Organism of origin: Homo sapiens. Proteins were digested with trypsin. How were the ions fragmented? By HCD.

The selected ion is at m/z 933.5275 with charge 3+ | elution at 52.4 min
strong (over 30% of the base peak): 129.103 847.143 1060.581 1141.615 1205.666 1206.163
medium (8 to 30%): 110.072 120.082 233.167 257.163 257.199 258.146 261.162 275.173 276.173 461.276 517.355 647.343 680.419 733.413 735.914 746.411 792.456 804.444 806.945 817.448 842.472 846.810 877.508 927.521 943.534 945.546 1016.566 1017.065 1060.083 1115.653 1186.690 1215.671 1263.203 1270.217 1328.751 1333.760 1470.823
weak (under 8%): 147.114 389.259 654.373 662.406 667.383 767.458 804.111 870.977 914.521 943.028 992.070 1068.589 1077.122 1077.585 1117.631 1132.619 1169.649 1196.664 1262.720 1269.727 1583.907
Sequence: LFKKYSFMAVIHFAGLKAVGESVQK, 99%
Calculated mass: 2797.5353 Da
Precursor mass error: +9.1 ppm
Intensity explained: 93%
Backbone bonds with an ion: 20 of 24
Protein's organism: Homo sapiens
Stretches of unproven order: L1-F2, A9-V10, G20-E21, S22-V23
Fragment matches: 147.114 [y1+] | 275.173 [y2+] | 461.276 [y4+] | 647.343 [y6+] | 746.411 [y7+] | 817.448 [y8+] | 945.546 [y9+] | 1115.653 [y11+] | 1186.690 [y12+] | 1333.760 [y13+] | 667.383 [y13++] | 1470.823 [y14+] | 735.914 [y14++] | 1583.907 [y15+] | 792.456 [y15++] | 877.508 [y17++] | 943.028 [y18++] | 1016.566 [y19++] | 1060.083 [y20++] | 1141.615 [y21++] | 1205.666 [y22++] | 804.111 [y22+++] | 846.810 [y23+++] | 261.162 [b2+] | 389.259 [b3+] | 517.355 [b4+] | 680.419 [b5+] | 767.458 [b6+] | 914.521 [b7+] | 1215.671 [b10+] | 1328.751 [b11+] | 733.413 [b12++] | 806.945 [b13++] | 842.472 [b14++] | 870.977 [b15++] | 927.521 [b16++] | 1169.649 [b21++] | 129.103 [y1-H2O+] | 257.163 [y2-H2O+] | 258.146 [y2-NH3+] | 1132.619 [y21-H2O++] | 1196.664 [y22-H2O++] | 662.406 [b5-H2O+] | 233.167 [a2+] | 257.199 [int KK] | 276.173 [int FK] | 110.072 [imm. H] | 120.082 [imm. F] | 804.444 [y22+++ isotope] | 847.143 [y23+++ isotope] | 943.534 [y18++ isotope] | 1017.065 [y19++ isotope] | 1060.581 [y20++ isotope] | 1206.163 [y22++ isotope]